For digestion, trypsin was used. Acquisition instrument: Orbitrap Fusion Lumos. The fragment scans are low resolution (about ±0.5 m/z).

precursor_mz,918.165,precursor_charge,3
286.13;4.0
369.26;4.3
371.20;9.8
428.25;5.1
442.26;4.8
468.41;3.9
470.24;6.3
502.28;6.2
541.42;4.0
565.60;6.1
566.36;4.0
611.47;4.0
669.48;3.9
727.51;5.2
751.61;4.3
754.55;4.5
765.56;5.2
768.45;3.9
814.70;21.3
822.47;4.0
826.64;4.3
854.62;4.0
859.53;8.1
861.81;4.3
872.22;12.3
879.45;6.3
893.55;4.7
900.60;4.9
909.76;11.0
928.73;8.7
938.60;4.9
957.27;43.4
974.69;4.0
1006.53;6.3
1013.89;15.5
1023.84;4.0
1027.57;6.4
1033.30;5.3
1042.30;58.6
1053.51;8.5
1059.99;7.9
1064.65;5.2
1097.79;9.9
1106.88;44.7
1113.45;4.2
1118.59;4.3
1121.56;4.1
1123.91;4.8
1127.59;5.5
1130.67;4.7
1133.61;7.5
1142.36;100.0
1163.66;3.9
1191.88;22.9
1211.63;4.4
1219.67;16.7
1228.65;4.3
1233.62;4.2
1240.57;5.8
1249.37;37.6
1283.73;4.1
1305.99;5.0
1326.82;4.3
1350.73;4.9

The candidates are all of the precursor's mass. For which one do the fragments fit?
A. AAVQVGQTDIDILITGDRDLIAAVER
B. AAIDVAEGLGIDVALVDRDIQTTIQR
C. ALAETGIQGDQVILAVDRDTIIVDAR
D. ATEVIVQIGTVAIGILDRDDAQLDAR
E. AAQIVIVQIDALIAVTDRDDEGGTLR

It's B: AAIDVAEGLGIDVALVDRDIQTTIQR.

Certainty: very high, 99%
Fragment annotation:
  859.53 y7
  974.69 y8 +D
  1130.67 y9 +R
  814.70 y14++
  872.22 y15++ +D
  928.73 y16++ +I
  957.27 y17++ +G
  1013.89 y18++ +L
  1042.30 y19++ +G
  1106.88 y20++ +E
  1142.36 y21++ +A
  1191.88 y22++ +V
  1249.37 y23++ +D
  1305.99 y24++ +I
  371.20 b4
  470.24 b5 +V
  541.42 b6 +A
  727.51 b8 +EG
  754.55 b16++
  1118.59 b22++
  286.13 y2-NH3
  1228.65 y10-NH3
  1326.82 y11-H2O
  1097.79 y20-H2O++
  822.47 b9-H2O
  879.45 b10-H2O